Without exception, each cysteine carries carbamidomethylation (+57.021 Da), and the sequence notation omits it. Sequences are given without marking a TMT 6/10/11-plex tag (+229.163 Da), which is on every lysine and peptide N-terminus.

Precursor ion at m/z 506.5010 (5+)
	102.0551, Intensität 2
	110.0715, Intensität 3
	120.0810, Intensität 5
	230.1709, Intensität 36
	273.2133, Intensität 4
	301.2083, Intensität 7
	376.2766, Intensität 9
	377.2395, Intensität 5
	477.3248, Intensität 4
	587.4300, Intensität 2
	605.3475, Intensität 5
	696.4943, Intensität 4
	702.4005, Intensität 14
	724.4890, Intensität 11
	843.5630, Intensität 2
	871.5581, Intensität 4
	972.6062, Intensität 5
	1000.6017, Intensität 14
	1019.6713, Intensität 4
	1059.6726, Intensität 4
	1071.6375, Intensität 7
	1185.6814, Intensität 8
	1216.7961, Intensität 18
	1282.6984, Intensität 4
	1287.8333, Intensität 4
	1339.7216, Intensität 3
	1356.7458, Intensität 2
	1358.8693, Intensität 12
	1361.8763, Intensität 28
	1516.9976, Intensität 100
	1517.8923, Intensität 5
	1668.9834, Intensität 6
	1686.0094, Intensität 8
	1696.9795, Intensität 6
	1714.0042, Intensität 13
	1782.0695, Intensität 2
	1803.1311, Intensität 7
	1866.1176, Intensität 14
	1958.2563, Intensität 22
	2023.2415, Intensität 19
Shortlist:
  KHFEANNGKLPDNK (99%)
Modified residues: only the fixed ones | Calculated mass: 2527.4682 Da | Intensity explained: 39% | Bond coverage: 11 of 13 | Protein: Leucine--tRNA ligase, cytoplasmic (LARS1, Q9P2J5) | Residues whose order the peaks leave open: N7-G8, D12-N13
Labelled peaks: 376.2766 -> y1, 605.3475 -> y3, 702.4005 -> y4, 587.4300 -> b1, 724.4890 -> b2, 871.5581 -> b3, 1000.6017 -> b4, 1071.6375 -> b5, 1185.6814 -> b6, 1356.7458 -> b8, 1714.0042 -> b9, 1282.6984 -> b7-17, 1339.7216 -> b8-17, 1696.9795 -> b9-17, 696.4943 -> a2, 843.5630 -> a3, 972.6062 -> a4, 1686.0094 -> a9, 102.0551 -> immonium E, 110.0715 -> immonium H, 120.0810 -> immonium F, 230.1709 -> cleaved tag

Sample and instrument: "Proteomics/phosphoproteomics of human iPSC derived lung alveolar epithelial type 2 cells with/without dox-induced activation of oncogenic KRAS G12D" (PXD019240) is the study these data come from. Taxon: Homo sapiens. Conditions of this sample: strain: iPSC line with NKX2-1 GFP and SFTPC tdTomato reporters; material: iPSC-derived alveolar epithelial type 2 cells; genotype: doxycycline-inducible KRAS G12D in AAVS1; extract: whole proteome; tmt mix: doxycycline vs vehicle. The proteins had been digested by trypsin. Instrument | Q Exactive HF-X. Fragment peaks have been charge-reduced to 1+ wherever their charge could be determined.